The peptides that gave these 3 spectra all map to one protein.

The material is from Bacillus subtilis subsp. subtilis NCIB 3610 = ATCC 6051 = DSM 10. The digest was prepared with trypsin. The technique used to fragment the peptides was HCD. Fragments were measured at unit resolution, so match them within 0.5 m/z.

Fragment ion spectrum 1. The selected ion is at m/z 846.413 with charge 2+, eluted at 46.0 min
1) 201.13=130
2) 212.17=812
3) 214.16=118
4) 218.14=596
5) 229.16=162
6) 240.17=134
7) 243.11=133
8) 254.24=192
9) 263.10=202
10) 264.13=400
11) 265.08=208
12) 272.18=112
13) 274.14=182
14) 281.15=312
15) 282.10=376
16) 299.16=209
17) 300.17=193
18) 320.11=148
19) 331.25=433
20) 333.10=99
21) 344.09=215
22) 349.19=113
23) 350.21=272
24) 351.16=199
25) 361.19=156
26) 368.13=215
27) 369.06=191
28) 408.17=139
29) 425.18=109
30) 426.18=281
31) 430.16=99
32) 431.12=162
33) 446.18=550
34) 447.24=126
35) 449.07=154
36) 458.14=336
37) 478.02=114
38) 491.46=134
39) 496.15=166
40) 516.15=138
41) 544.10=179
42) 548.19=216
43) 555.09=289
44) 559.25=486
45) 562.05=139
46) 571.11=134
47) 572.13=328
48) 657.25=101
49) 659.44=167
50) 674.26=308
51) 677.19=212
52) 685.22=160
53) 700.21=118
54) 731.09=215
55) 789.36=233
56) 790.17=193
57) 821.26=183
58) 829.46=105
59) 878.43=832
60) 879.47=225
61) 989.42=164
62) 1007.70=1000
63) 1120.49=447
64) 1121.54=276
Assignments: b2 at 212.17 | y2 at 218.14 | b3-H2O at 281.15 | b3-NH3 at 282.10 | b3 at 299.16 | y3 at 331.25 | b4-H2O at 368.13 | b5-H2O at 425.18 | b5-NH3 at 426.18 | y4 at 446.18 | y4 13C at 447.24 | a6 at 544.10 | b6-NH3 at 555.09 | y5 at 559.25 | b6 at 572.13 | a7 or y6-NH3 at 657.25 | y6 at 674.26 | b7 at 685.22 | y15++ at 789.36 | y7 at 821.26 | y8 at 878.43 | y8 13C at 879.47 | y9-H2O at 989.42 | y10 at 1120.49 | y10 13C at 1121.54
Candidate sequences:
* NPSSGEIEGFDIDIAK [99%]

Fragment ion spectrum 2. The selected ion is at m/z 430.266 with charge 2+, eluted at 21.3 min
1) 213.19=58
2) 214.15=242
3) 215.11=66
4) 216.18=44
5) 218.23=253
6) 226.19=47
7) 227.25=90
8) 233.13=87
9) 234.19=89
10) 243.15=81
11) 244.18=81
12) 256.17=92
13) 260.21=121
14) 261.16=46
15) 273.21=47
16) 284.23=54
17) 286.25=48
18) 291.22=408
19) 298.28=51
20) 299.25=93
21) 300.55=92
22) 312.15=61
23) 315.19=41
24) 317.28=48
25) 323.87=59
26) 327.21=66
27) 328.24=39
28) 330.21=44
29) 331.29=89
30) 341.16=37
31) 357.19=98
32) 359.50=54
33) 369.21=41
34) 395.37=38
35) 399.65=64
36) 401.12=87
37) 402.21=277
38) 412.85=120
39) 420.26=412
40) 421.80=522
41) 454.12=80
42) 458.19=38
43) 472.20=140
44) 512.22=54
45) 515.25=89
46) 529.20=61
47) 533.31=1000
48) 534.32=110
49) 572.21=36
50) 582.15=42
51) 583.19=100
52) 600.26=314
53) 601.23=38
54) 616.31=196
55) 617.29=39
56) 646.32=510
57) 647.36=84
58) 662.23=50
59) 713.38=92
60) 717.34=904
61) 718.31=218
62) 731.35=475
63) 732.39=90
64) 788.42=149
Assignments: b2-H2O at 226.19 | y2-NH3 at 243.15 | b2 at 244.18 | y2 at 260.21 | b3-H2O at 327.21 | y3 at 331.29 | b7++ or y7-H2O++ at 357.19 | y4 at 402.21 | b4 at 458.19 | b5-NH3 at 512.22 | y5 at 515.25 | b5 at 529.20 | b6-NH3 at 583.19 | b6 at 600.26 | b6 13C at 601.23 | y6 at 616.31 | y6 13C at 617.29 | b7 at 713.38 | y7 at 731.35 | y7 13C at 732.39
Candidate sequences:
* KDTLAAIK [99%]

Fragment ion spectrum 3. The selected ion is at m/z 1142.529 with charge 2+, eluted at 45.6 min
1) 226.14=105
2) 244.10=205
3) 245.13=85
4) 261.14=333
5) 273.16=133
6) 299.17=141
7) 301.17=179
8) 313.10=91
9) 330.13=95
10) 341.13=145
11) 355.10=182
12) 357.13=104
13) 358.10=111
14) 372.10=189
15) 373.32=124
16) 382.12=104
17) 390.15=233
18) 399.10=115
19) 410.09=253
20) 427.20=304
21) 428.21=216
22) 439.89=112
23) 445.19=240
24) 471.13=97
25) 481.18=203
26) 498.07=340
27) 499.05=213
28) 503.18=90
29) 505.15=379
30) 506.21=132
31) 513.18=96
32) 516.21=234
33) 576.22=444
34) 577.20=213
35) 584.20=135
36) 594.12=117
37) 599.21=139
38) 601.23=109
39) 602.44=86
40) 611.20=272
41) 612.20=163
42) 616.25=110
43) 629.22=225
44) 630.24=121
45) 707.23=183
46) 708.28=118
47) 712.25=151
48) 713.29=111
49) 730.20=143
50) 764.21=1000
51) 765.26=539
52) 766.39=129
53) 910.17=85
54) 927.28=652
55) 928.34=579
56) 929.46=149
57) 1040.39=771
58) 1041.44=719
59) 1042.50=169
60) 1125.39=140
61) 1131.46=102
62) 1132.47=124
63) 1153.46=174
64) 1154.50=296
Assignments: y2-NH3 at 244.10 | y2 at 261.14 | b3 at 273.16 | b4-NH3 at 313.10 | b4 at 330.13 | y3-H2O at 372.10 | y3 at 390.15 | b5 at 445.19 | b6-H2O at 498.07 | y4 at 505.15 | y4 13C at 506.21 | b6 at 516.21 | y5 at 576.22 | y5 13C at 577.20 | a7 at 601.23 | b7-H2O at 611.20 | b7 at 629.22 | b7 13C at 630.24 | y6 at 707.23 | b8-H2O at 712.25 | b8 at 730.20 | y7 at 764.21 | y7 13C at 765.26 | y8 at 927.28 | y9 at 1040.39 | b12 at 1131.46 | y10 at 1153.46
Candidate sequences:
* SGQGDALTTDNAILYGMADENK [99%]

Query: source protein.
ABC transporter glutamine-binding protein GlnH (glnH, O34563).

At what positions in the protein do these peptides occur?
KDTLAAIK (36-43), NPSSGEIEGFDIDIAK (63-78), SGQGDALTTDNAILYGMADENK (196-217).

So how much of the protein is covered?
Covered: 46 of 273 residues = 17%.